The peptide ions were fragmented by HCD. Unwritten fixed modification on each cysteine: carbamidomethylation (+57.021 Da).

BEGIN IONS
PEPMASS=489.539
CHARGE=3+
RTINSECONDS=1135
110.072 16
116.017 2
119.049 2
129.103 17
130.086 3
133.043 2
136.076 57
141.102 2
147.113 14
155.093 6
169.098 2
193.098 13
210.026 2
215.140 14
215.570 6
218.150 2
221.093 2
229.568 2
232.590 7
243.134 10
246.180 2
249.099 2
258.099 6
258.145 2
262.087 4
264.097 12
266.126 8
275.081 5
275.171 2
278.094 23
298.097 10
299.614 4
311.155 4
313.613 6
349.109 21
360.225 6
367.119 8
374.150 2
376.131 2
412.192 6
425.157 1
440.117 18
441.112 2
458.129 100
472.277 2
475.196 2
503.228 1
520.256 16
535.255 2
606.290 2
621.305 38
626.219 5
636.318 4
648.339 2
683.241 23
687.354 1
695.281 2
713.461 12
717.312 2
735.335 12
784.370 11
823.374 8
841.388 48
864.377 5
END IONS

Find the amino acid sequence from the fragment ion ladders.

For precursor m/z 489.539 and charge 3+: neutral mass 1465.595 Da.

Here is the y series, read from the C-terminus and starting from water plus a proton (19.018):
y1 147.113: +128.095 = K
y2 246.180: +99.067 = V
y3 360.225: +114.045 = N
y4 520.256: +160.031 = C(+57.02)
y5 621.305: +101.049 = T
y6 784.370: +163.065 = Y
y7 841.388: +57.018 = G
Gap from the last y ion to MH+: 625.21 = a gap, left open

b-ion ladder, read starting at the N-terminus, from a single proton (1.007):
b2 298.097: +297.090 = a gap, perhaps C(+57.02) + H
b3 458.129: +160.032 = C(+57.02)
b5 626.219: +168.090 = a gap, perhaps A + P
b6 683.241: +57.022 = G

So far the sequence reads <gap 297.090>C<gap 168.090>GYTCNVK, with masses in place of the unread parts.

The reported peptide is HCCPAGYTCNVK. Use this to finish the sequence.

297.090 = HC(cam) (calculated 297.090)
168.090 = PA (calculated 168.090)
The whole peptide comes to 1465.590 Da, against 1465.595 measured.

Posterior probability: 0.99
Identified fragments:
110.072 → imm(H)
129.103 → y1-18
130.086 → y1-17
133.043 → imm(C(cam))
136.076 → imm(Y)
141.102 → internal PA-28
147.113 → y1
169.098 → internal PA
193.098 → internal GY-28
221.093 → internal GY
229.568 → b3^2+
246.180 → y2
262.087 → internal TC
275.081 → internal CN
278.094 → b4^2+
298.097 → b2
311.155 → y5^2+
313.613 → b5^2+
360.225 → y3
374.150 → internal CNV
376.131 → internal TCN
412.192 → y7-18^2+
440.117 → b3-18
458.129 → b3
475.196 → internal TCNV
503.228 → y4-17
520.256 → y4
621.305 → y5
626.219 → b5
683.241 → b6
784.370 → y6
823.374 → y7-18
841.388 → y7